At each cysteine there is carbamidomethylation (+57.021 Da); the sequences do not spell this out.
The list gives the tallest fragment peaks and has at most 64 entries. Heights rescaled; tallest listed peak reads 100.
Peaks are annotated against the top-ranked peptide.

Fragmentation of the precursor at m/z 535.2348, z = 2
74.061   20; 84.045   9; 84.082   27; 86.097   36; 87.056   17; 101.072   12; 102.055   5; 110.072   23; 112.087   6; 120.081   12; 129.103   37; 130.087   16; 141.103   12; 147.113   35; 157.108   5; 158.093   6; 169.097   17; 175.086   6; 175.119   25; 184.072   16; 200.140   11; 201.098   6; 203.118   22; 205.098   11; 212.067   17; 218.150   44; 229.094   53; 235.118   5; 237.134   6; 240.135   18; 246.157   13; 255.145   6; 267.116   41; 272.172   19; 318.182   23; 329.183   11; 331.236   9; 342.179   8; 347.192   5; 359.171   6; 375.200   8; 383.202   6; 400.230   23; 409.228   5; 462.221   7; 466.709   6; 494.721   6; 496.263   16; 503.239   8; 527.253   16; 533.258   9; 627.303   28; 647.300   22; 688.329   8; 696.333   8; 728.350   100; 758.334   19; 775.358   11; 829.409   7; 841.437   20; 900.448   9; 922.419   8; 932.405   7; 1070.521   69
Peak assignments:
  218.150 y2
  267.116 a2
  129.103 y1-H2O
  147.113 y1
  84.082 immonium K-NH3
  647.300 y6
  758.334 y7-NH3
  87.056 immonium N
  130.087 y1-NH3
  120.081 immonium F
  101.072 immonium Q
  200.140 y2-H2O
  775.358 y7
  329.183 y3-H2O
  84.045 immonium E-H2O
  533.258 y5
  503.239 parent-CH4SO(2+)
  922.419 y8
  462.221 y4
  359.171 b3-CH4SO
  347.192 y3
  102.055 immonium E
Candidate sequences:
1) M(ox)FQNADEAK (prob. 99%)
Monoisotopic mass: 1068.4546 Da | Error: +0.4 ppm | Organism: Streptomyces rimosus | Observed mass: 1068.455 Da

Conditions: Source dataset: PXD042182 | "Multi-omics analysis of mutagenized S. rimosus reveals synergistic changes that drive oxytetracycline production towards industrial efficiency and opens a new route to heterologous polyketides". Sample: Streptomyces rimosus subsp. rimosus. Conditions of this sample: material: cells. The digesting enzyme was trypsin. MS/MS acquired on Q Exactive HF. Fragment peaks have been charge-reduced to 1+ wherever their charge could be determined.